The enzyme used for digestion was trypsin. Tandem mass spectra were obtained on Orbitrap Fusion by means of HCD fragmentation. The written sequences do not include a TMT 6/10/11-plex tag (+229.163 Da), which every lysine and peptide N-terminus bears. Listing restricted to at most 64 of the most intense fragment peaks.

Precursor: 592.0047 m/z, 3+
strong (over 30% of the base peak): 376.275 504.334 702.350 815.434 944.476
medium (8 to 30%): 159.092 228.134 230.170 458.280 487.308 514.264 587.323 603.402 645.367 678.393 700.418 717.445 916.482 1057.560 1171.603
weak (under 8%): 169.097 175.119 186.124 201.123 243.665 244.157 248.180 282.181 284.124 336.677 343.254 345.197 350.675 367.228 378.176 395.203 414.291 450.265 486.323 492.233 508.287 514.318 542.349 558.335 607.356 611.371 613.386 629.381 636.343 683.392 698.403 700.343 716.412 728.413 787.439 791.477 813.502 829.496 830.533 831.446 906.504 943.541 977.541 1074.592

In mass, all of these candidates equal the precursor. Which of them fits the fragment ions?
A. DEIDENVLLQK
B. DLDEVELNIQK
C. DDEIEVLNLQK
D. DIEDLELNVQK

D, peptide DIEDLELNVQK.

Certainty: 99%
Fragment ions:
376.28 → y1+
504.33 → y2+
603.40 → y3+
717.45 → y4+
830.53 → y5+
345.20 → b1+
458.28 → b2+
587.32 → b3+
702.35 → b4+
815.43 → b5+
944.48 → b6+
1057.56 → b7+
1171.60 → b8+
486.32 → y2-H2O+
487.31 → y2-NH3+
244.16 → y2-NH3++
700.42 → y4-NH3+
813.50 → y5-NH3+
787.44 → a5+
916.48 → a6+
228.13 → internal-LN
230.17 → tag ion